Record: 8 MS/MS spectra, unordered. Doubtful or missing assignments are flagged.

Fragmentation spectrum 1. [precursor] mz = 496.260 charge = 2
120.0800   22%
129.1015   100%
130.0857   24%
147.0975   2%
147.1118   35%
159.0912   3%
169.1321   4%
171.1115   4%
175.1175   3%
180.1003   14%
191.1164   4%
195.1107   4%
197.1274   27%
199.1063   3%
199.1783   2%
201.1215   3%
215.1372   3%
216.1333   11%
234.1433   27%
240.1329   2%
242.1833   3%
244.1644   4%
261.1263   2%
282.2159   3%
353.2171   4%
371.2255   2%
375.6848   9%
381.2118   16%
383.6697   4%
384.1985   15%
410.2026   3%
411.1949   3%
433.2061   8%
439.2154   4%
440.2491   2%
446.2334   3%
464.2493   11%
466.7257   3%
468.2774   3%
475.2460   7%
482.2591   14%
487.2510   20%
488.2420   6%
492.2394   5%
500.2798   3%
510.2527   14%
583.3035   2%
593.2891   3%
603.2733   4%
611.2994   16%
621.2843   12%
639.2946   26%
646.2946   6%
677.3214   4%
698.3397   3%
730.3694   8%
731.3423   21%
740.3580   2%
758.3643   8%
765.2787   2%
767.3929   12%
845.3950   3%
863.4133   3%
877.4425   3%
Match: (-18.01)-ELKEEFSK
P(correct): 75%
Peaks accounted for:
m/z 147.1118: y1
m/z 234.1433: y2
m/z 381.2118: y3
m/z 510.2527: y4
m/z 639.2946: y5
m/z 767.3929: y6
m/z 384.1985: y6(2+)
m/z 353.2171: b3
m/z 482.2591: b4
m/z 611.2994: b5
m/z 758.3643: b6
m/z 845.3950: b7
m/z 129.1015: y1-18
m/z 130.0857: y1-17
m/z 216.1333: y2-18
m/z 492.2394: y4-18
m/z 621.2843: y5-18
m/z 375.6848: y6-17(2+)
m/z 464.2493: b4-18
m/z 593.2891: b5-18
m/z 740.3580: b6-18
m/z 197.1274: a2
m/z 583.3035: a5
m/z 730.3694: a6
m/z 487.2510: p-18(2+)
m/z 242.1833: internal LK
m/z 371.2255: internal LKE
m/z 120.0800: imm. F

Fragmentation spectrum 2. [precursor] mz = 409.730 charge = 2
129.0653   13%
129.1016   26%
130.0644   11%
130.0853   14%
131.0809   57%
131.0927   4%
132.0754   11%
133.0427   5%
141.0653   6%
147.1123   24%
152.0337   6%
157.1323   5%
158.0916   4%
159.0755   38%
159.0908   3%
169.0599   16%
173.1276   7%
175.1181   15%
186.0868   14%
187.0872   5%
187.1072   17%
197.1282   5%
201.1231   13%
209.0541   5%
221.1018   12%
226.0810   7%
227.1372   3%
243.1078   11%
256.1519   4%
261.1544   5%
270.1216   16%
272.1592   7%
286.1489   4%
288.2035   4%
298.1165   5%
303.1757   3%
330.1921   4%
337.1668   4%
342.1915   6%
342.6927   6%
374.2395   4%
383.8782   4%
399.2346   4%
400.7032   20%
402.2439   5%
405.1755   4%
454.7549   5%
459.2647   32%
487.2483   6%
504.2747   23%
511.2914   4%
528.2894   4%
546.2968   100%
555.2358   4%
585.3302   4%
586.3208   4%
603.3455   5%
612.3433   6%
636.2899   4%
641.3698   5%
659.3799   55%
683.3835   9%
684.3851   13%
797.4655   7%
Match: SALSGVQR at M+1
P(correct): 99%
Peaks accounted for:
m/z 175.1181: y1
m/z 303.1757: y2
m/z 402.2439: y3
m/z 459.2647: y4
m/z 546.2968: y5
m/z 659.3799: y6
m/z 330.1921: y6(2+)
m/z 159.0755: b2
m/z 272.1592: b3
m/z 158.0916: y1-17
m/z 286.1489: y2-17
m/z 528.2894: y5-18
m/z 641.3698: y6-18
m/z 141.0653: b2-18
m/z 131.0809: a2
m/z 173.1276: internal LS-28
m/z 201.1231: internal LS

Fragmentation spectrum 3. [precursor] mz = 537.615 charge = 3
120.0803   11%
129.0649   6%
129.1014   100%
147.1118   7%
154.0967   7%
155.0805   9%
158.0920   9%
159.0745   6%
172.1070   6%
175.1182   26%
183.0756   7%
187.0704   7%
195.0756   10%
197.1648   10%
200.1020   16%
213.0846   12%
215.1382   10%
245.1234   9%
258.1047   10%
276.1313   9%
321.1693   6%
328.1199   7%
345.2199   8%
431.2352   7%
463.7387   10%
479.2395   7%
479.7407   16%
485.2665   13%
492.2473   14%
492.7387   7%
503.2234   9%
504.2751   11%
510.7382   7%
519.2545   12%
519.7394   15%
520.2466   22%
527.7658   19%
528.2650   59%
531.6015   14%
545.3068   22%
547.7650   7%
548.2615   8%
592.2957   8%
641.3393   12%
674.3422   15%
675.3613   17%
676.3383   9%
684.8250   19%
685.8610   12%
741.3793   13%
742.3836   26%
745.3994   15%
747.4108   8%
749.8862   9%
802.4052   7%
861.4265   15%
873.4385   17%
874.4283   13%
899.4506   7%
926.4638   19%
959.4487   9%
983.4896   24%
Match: KIDAAQGPSTHEISR at M+1
P(correct): 99%
Peaks accounted for:
m/z 175.1182: y1
m/z 504.2751: y4
m/z 641.3393: y5
m/z 321.1693: y5(2+)
m/z 742.3836: y6
m/z 926.4638: y8
m/z 463.7387: y8(2+)
m/z 983.4896: y9
m/z 492.2473: y9(2+)
m/z 684.8250: y13(2+)
m/z 741.3793: y14(2+)
m/z 158.0920: y1-17
m/z 245.1234: y2-17
m/z 547.7650: y10-17(2+)
m/z 531.6015: p-17(3+)
m/z 548.2615: y10-17(2+) isotope

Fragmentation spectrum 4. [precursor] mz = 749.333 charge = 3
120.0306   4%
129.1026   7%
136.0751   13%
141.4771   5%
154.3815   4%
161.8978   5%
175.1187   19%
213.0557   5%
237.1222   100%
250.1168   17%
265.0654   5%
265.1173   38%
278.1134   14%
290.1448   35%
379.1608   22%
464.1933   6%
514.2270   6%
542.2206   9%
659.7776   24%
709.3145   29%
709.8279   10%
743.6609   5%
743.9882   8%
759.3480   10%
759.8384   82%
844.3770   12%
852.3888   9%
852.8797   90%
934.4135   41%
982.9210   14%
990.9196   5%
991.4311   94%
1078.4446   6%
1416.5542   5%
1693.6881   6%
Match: TYNYWTVSSRPENNEN(+0.98)DR
P(correct): 55%
Could also be: TYNYWTVSSRPENN(+0.98)ENDR, 15%; TYNYWTVSSRPEN(+0.98)NENDR, 15%
Peaks accounted for for the first candidate:
m/z 175.1187: y1
m/z 290.1448: y2
m/z 659.7776: y11(2+)
m/z 709.3145: y12(2+)
m/z 759.8384: y13(2+)
m/z 852.8797: y14(2+)
m/z 934.4135: y15(2+)
m/z 991.4311: y16(2+)
m/z 265.1173: b2
m/z 379.1608: b3
m/z 542.2206: b4
m/z 844.3770: y14-17(2+)
m/z 982.9210: y16-17(2+)
m/z 237.1222: a2
m/z 514.2270: a4
m/z 743.6609: p-17(3+)
m/z 250.1168: internal YN-28
m/z 278.1134: internal YN
m/z 464.1933: internal NYW
m/z 136.0751: imm. Y

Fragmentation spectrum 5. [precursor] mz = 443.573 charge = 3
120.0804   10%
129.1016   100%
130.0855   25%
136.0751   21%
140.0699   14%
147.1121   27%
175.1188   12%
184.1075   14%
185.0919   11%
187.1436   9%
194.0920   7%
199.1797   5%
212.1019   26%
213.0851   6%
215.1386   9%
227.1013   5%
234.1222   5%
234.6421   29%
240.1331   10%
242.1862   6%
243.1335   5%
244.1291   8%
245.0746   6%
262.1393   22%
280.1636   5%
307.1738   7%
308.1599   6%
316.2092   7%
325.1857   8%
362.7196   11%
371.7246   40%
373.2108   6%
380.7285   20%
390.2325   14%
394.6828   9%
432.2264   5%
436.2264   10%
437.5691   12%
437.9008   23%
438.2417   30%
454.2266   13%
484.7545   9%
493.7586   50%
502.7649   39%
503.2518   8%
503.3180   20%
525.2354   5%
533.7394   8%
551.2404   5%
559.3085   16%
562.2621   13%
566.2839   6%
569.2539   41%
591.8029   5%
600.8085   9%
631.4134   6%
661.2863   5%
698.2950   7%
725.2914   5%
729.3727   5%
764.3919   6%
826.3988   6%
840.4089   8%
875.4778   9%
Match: QT(-18.01)IEDEKLKDK
P(correct): 90%
Peaks accounted for:
m/z 147.1121: y1
m/z 262.1393: y2
m/z 390.2325: y3
m/z 503.3180: y4
m/z 631.4134: y5
m/z 316.2092: y5(2+)
m/z 380.7285: y6(2+)
m/z 875.4778: y7
m/z 438.2417: y7(2+)
m/z 502.7649: y8(2+)
m/z 559.3085: y9(2+)
m/z 212.1019: b2
m/z 325.1857: b3
m/z 454.2266: b4
m/z 569.2539: b5
m/z 698.2950: b6
m/z 826.3988: b7
m/z 591.8029: b10(2+)
m/z 129.1016: y1-18
m/z 130.0855: y1-17
m/z 244.1291: y2-18
m/z 373.2108: y3-17
m/z 371.7246: y6-18(2+)
m/z 493.7586: y8-18(2+)
m/z 194.0920: b2-18
m/z 307.1738: b3-18
m/z 308.1599: b3-17
m/z 551.2404: b5-18
m/z 184.1075: a2
m/z 437.5691: p-18(3+)
m/z 437.9008: p-17(3+)
m/z 215.1386: internal IE-28
m/z 242.1862: internal KL
m/z 243.1335: internal IE
m/z 245.0746: internal ED

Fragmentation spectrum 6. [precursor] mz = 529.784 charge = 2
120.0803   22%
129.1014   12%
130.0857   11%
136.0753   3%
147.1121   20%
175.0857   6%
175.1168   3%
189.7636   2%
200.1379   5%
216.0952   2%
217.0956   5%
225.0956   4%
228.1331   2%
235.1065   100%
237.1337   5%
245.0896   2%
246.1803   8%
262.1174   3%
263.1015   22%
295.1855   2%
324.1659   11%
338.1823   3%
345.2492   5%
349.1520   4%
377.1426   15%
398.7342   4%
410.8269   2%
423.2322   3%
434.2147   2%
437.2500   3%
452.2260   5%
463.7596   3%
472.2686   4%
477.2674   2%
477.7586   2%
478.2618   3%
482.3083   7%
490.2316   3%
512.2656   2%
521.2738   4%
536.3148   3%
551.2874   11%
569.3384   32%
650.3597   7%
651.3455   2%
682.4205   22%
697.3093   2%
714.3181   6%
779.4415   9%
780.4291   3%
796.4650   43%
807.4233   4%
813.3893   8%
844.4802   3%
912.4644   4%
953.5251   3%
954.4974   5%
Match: DFNLSHVVK
P(correct): 99%
Peaks accounted for:
m/z 147.1121: y1
m/z 246.1803: y2
m/z 345.2492: y3
m/z 482.3083: y4
m/z 569.3384: y5
m/z 682.4205: y6
m/z 796.4650: y7
m/z 398.7342: y7(2+)
m/z 472.2686: y8(2+)
m/z 263.1015: b2
m/z 377.1426: b3
m/z 490.2316: b4
m/z 714.3181: b6
m/z 813.3893: b7
m/z 912.4644: b8
m/z 129.1014: y1-18
m/z 130.0857: y1-17
m/z 779.4415: y7-17
m/z 463.7596: y8-17(2+)
m/z 245.0896: b2-18
m/z 235.1065: a2
m/z 349.1520: a3
m/z 521.2738: p-17(2+)
m/z 200.1379: internal NL-28
m/z 225.0956: internal SH
m/z 228.1331: internal NL
m/z 237.1337: internal HV
m/z 262.1174: internal FN
m/z 324.1659: internal SHV
m/z 338.1823: internal LSH
m/z 423.2322: internal SHVV
m/z 437.2500: internal LSHV
m/z 452.2260: internal NLSH
m/z 120.0803: imm. F

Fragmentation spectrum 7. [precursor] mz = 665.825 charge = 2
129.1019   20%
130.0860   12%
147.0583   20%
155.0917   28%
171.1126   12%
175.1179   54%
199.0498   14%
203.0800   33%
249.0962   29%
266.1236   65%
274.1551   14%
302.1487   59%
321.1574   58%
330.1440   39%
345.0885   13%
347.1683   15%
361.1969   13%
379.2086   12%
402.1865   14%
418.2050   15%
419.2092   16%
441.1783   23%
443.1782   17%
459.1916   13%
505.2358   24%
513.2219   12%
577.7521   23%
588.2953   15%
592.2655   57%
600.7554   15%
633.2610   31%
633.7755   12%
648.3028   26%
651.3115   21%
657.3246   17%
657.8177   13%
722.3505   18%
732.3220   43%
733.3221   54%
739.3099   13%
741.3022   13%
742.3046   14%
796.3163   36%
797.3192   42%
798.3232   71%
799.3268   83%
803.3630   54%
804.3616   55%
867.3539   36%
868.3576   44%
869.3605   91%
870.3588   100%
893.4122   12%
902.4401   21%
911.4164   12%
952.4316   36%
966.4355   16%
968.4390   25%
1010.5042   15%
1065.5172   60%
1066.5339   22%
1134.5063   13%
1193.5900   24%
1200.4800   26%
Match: HQLTEASGSVC(+71.04)K
P(correct): 75%
Peaks accounted for:
m/z 321.1574: y2
m/z 651.3115: y6
m/z 722.3505: y7
m/z 952.4316: y9
m/z 1065.5172: y10
m/z 1193.5900: y11
m/z 266.1236: b2
m/z 379.2086: b3
m/z 911.4164: b9
m/z 1010.5042: b10
m/z 129.1019: y1-18
m/z 130.0860: y1-17
m/z 588.2953: y11-18(2+)
m/z 249.0962: b2-17
m/z 361.1969: b3-18
m/z 592.2655: b5-17
m/z 893.4122: b9-18

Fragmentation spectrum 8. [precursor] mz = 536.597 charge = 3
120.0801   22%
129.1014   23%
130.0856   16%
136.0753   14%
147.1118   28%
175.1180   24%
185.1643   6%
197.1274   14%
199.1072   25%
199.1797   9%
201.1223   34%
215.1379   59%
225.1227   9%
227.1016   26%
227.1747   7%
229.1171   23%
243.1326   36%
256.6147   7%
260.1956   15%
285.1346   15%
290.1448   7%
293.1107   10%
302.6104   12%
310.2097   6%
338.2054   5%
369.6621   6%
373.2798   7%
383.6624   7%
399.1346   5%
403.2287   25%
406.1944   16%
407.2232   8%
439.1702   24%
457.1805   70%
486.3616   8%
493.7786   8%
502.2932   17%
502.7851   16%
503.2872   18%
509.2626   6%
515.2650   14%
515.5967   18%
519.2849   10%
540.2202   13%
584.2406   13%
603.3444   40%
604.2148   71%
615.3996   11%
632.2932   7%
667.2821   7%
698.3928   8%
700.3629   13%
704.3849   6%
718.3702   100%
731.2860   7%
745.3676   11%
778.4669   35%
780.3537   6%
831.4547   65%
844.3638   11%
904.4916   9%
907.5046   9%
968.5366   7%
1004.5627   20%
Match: HFN(+0.98)GM(+15.99)PEYELLIK
P(correct): 98%
Peaks accounted for:
m/z 147.1118: y1
m/z 260.1956: y2
m/z 373.2798: y3
m/z 486.3616: y4
m/z 615.3996: y5
m/z 778.4669: y6
m/z 907.5046: y7
m/z 1004.5627: y8
m/z 502.7851: y8(2+)
m/z 285.1346: b2
m/z 457.1805: b4
m/z 604.2148: b5
m/z 302.6104: b5(2+)
m/z 129.1014: y1-18
m/z 130.0856: y1-17
m/z 493.7786: y8-18(2+)
m/z 439.1702: b4-18
m/z 540.2202: b5-64
m/z 515.2650: p-64(3+)
m/z 406.1944: internal YEL
m/z 632.2932: internal PEYEL
m/z 745.3676: internal PEYELL
m/z 120.0801: imm. F
m/z 136.0753: imm. Y
m/z 503.2872: y8(2+) isotope
m/z 515.5967: p-64(3+) isotope

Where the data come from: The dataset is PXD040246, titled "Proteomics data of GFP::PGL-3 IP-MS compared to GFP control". Sample origin: Caenorhabditis elegans. Embryo extracts incubated with GFP-Trap beads, washed, boiled in SDS buffer, SDS-PAGE and in-gel digestion; nanoLC (C18, 73-min gradient) on Orbitrap Exploris 480 with FAIMS Pro (CV -45/-65), DDA, label-free quantification. Experimental condition: material: embryos; treatment: heat stress (26 °C); extract: GFP-Trap immunoprecipitation. The digest was prepared with trypsin. These are HCD spectra acquired on Orbitrap Exploris 480.